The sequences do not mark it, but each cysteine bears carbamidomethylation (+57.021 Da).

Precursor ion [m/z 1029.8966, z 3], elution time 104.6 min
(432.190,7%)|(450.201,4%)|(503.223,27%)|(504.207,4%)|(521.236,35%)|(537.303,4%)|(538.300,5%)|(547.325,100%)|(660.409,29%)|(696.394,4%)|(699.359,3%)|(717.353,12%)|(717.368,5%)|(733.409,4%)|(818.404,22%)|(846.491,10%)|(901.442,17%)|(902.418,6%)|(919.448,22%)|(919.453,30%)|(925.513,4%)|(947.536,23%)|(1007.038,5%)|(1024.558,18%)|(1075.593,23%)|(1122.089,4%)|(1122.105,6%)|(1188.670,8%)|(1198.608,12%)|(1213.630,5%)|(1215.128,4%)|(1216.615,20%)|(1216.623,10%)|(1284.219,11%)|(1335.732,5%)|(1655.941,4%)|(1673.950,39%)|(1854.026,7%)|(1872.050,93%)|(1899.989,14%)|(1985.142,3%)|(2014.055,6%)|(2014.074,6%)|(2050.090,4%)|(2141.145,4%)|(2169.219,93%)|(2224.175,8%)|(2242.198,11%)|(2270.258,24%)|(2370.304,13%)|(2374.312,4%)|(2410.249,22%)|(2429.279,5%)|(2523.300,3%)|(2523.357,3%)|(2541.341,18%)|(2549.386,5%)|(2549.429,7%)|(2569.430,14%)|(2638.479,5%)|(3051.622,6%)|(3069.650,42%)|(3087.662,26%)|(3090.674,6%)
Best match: SNFTAPVTTPSIPTPIQFLQTWLPGFVK - near certain
Modifications: none
Molecular formula: C148H223N33O39
Precursor mass error: +6.4 ppm
Cleavages seen: 15 of 27
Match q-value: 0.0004
Protein: Capsid and scaffold protein (A0A6M4B771)
Position in protein: 65-92
Measured neutral mass: 3086.668 Da
Specificity: one end was not made by the enzyme
Stretches of unproven order: S1-T4, P6-V7, P10-S11, P13-T14, P15-Q17, P24-K28
Peak identities: 547.33 y5, 660.41 y6, 846.49 y7, 947.54 y8, 1075.59 y9, 538.30 y9(2+), 1188.67 y10, 1335.73 y11, 1673.95 y14, 1872.05 y16, 1985.14 y17, 2169.22 y19, 2270.26 y20, 1284.22 y23(2+), 2638.48 y24, 450.20 b4, 521.24 b5, 717.35 b7, 818.40 b8, 919.45 b9, 1216.62 b12, 1899.99 b18, 2141.15 b20, 2242.20 b21, 2541.34 b23, 1655.94 y14-H2O, 1854.03 y16-H2O, 2549.43 y23-H2O, 432.19 b4-H2O, 503.22 b5-H2O, 504.21 b5-NH3, 699.36 b7-H2O, 901.44 b9-H2O, 902.42 b9-NH3, 1198.61 b12-H2O, 2224.18 b21-H2O, 2410.25 b22-H2O, 2523.30 b23-H2O, 3087.66 precursor, 537.30 internal PTPIQ

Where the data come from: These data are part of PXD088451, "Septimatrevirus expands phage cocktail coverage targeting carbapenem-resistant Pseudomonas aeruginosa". Cleaved with trypsin. Mass spectrometer used: timsTOF HT.